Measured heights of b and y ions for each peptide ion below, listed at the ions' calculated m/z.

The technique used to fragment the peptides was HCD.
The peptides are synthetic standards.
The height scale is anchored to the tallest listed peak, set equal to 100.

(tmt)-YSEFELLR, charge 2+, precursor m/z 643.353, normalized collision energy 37
1. 175.119=72% <y1>
2. 288.203=6% <y2>
3. 393.234=18% <b1>
4. 401.287=28% <y3>
5. 480.266=8% <b2>
6. 530.330=3% <y4>
7. 609.308=39% <b3>
8. 677.398=21% <y5>
9. 756.377=31% <b4>
10. 806.441=6% <y6>
11. 885.419=100% <b5>
12. 893.473=27% <y7>
13. 998.503=44% <b6>
14. 1111.587=17% <b7>

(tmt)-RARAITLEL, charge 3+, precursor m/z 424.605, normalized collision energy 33
1. 132.102=62% <y1>
2. 193.639=1% <b1++>
3. 261.145=2% <y2>
4. 307.208=4% <b3++>
5. 342.727=6% <b4++>
6. 386.271=2% <b1>
7. 399.269=7% <b5++>
8. 449.793=79% <b6++>
9. 506.335=78% <b7++>
10. 570.856=100% <b8++>
11. 898.578=2% <b6>

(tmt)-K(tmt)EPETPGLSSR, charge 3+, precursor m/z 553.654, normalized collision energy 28
1. 175.119=12% <y1>
2. 262.151=1% <y2>
3. 294.218=6% <b1++>
4. 308.674=7% <y6++>
5. 358.739=100% <b2++>
6. 471.787=27% <b4++>
7. 519.289=3% <y5>
8. 522.310=28% <b5++>
9. 587.428=2% <b1>
10. 599.348=11% <b7++>
11. 616.341=14% <y6>
12. 655.890=11% <b8++>
13. 699.406=11% <b9++>
14. 717.389=9% <y7>
15. 742.922=9% <b10++>
16. 943.484=18% <y9>

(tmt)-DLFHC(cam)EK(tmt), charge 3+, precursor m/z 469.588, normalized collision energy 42
1. 333.178=1% <y3++>
2. 345.197=91% <b1>
3. 371.708=5% <b4++>
4. 376.276=40% <y1>
5. 401.708=7% <y4++>
6. 451.723=1% <b5++>
7. 458.281=100% <b2>
8. 505.318=30% <y2>
9. 605.350=70% <b3>
10. 665.349=40% <y3>
11. 742.409=5% <b4>
12. 802.408=3% <y4>

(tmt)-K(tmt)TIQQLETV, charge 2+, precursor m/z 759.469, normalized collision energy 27
1. 219.134=6% <y2>
2. 348.177=1% <y3>
3. 465.313=4% <b4++>
4. 529.342=18% <b5++>
5. 585.884=39% <b6++>
6. 587.428=3% <b1>
7. 589.319=1% <y5>
8. 650.405=100% <b7++>
9. 700.929=62% <b8++>
10. 717.378=1% <y6>
11. 801.560=3% <b3>
12. 929.618=2% <b4>
13. 1057.677=2% <b5>
14. 1170.761=2% <b6>
15. 1299.804=2% <b7>

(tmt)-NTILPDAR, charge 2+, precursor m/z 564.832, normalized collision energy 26
1. 175.119=3% <y1>
2. 246.156=95% <y2>
3. 344.213=3% <b1>
4. 445.261=4% <b2>
5. 458.236=1% <y4>
6. 558.345=10% <b3>
7. 571.320=1% <y5>
8. 671.429=17% <b4>
9. 684.404=1% <y6>
10. 785.452=2% <y7>
11. 883.509=100% <b6>
12. 954.546=3% <b7>

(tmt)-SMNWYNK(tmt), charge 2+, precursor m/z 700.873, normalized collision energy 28
1. 317.202=76% <b1>
2. 376.276=75% <y1>
3. 448.243=57% <b2>
4. 490.319=80% <y2>
5. 562.286=73% <b3>
6. 653.382=100% <y3>
7. 748.365=61% <b4>
8. 839.461=41% <y4>
9. 911.428=33% <b5>
10. 953.504=40% <y5>
11. 1025.471=27% <b6>
12. 1084.545=28% <y6>

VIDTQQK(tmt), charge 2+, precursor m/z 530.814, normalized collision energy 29
1. 213.160=37% <b2>
2. 328.187=13% <b3>
3. 376.276=55% <y1>
4. 429.234=9% <b4>
5. 504.334=79% <y2>
6. 632.393=46% <y3>
7. 733.441=23% <y4>
8. 848.468=100% <y5>

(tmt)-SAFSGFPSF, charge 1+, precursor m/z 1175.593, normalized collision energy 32
1. 253.118=3% <y2>
2. 317.202=13% <b1>
3. 350.171=16% <y3>
4. 388.239=25% <b2>
5. 497.239=2% <y4>
6. 535.308=35% <b3>
7. 622.340=33% <b4>
8. 679.361=92% <b5>
9. 826.430=100% <b6>
10. 923.482=4% <b7>
11. 1010.514=8% <b8>

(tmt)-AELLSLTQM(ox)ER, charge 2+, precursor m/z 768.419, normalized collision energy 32
1. 175.119=79% <y1>
2. 301.207=57% <b1>
3. 304.162=19% <y2>
4. 430.250=100% <b2>
5. 451.197=3% <y3>
6. 543.334=75% <b3>
7. 579.255=4% <y4>
8. 656.418=77% <b4>
9. 680.303=7% <y5>
10. 743.450=70% <b5>
11. 793.387=7% <y6>
12. 856.534=37% <b6>
13. 880.419=21% <y7>
14. 957.582=40% <b7>
15. 993.503=13% <y8>
16. 1085.640=21% <b8>
17. 1106.587=15% <y9>
18. 1232.676=4% <b9>
19. 1235.630=15% <y10>
20. 1361.718=7% <b10>

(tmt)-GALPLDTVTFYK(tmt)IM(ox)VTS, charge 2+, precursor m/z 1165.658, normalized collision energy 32
1. 287.192=5% <b1>
2. 358.229=40% <b2>
3. 453.201=1% <y4>
4. 471.313=100% <b3>
5. 568.366=3% <b4>
6. 681.450=7% <b5>
7. 796.477=48% <b6>
8. 883.019=39% <b12++>
9. 897.524=7% <b7>
10. 923.543=6% <y6>
11. 939.561=35% <b13++>
12. 996.593=8% <b8>
13. 1013.078=16% <b14++>
14. 1062.613=13% <b15++>
15. 1086.607=6% <y7>
16. 1097.640=4% <b9>
17. 1113.136=12% <b16++>
18. 1233.675=3% <y8>
19. 1244.709=3% <b10>
20. 1334.723=5% <y9>
21. 1407.772=5% <b11>
22. 1433.791=1% <y10>
23. 1534.839=4% <y11>
24. 1860.003=2% <y14>